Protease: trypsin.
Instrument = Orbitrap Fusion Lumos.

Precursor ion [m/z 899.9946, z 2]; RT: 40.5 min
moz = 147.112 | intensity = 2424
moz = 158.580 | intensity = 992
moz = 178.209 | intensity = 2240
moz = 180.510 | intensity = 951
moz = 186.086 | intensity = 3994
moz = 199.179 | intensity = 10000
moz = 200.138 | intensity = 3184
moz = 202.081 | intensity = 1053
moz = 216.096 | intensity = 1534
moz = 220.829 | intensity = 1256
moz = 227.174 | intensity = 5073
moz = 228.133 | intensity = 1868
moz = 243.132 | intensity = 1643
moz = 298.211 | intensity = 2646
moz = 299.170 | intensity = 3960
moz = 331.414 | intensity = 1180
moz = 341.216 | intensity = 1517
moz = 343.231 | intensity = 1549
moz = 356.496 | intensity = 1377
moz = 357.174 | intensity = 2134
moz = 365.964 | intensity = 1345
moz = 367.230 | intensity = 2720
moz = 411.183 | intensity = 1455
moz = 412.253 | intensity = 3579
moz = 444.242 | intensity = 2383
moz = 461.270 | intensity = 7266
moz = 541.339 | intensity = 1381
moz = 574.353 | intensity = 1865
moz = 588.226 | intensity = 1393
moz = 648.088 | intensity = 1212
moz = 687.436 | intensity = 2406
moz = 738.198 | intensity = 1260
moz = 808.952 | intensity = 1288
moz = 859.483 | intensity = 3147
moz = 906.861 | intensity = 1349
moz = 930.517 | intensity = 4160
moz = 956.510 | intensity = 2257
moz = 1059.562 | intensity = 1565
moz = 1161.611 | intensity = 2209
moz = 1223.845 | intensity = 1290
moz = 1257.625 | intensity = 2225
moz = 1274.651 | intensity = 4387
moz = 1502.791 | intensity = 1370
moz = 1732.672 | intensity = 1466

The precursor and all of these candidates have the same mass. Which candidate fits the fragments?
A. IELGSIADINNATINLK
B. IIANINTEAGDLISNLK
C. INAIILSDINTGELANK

IIANINTEAGDLISNLK, labeled B.

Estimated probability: 0.99
Ions assigned: 147.11: y1; 186.09: internal AN; 199.18: a2; 200.14: internal NI-CO; 202.08: internal SN; 216.10: internal NT; 227.17: b2; 228.13: internal NI; 298.21: b3; 299.17: internal IAN; 357.17: internal AGDL; 412.25: b4; 444.24: y4-NH3; 461.27: y4; 574.35: y5; 687.44: y6; 859.48: y8; 930.52: y9; 1059.56: y10; 1257.63: y12-NH3; 1274.65: y12